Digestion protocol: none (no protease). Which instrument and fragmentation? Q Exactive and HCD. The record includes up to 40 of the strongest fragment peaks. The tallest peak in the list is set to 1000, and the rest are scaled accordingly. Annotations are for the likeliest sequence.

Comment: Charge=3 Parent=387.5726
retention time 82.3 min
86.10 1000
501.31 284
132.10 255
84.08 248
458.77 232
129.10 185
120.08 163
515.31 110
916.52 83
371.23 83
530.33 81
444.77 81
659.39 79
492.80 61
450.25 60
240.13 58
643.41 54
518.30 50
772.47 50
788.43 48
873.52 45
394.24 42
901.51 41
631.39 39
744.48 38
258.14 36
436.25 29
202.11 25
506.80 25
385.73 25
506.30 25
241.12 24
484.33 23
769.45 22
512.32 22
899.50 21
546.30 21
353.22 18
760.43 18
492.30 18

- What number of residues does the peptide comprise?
  It has 9 residues.

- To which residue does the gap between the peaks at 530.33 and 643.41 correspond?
  The gap equals 113.08 and corresponds to leucine or isoleucine (L/I), which has a residue mass of 113.08.

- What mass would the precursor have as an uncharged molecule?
  Applying (m/z − 1.00728) × 3 yields 1159.696 Da.

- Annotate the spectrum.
  y1 = 132.10, y4 = 530.33, y5 = 643.41, b2 = 258.14, b3 = 371.23, b4 = 518.30, b6^2 = 394.24, b7 = 916.52, b7^2 = 458.77, b8^2 = 515.31, y4-18 = 512.32, y6-18 = 772.47, b2-18 = 240.13, b2-17 = 241.12, b3-18 = 353.22, b6-17^2 = 385.73, b7-17 = 899.50, b7-17^2 = 450.25, b8-18^2 = 506.30, b8-17^2 = 506.80, FLRE internal = 546.30, Imm-K-17 = 84.08, Imm-L/I = 86.10, Imm-F = 120.08

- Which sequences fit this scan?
  #1 KEIFLRELI (99%)

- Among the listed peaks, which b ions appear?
  b2, b3, b4, b6, b7 and b8.

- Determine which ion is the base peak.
  m/z 86.10: Imm-L/I, the immonium ion of leucine or isoleucine.

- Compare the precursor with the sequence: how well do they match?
  The expected m/z is 387.5728, making the error -0.5 ppm.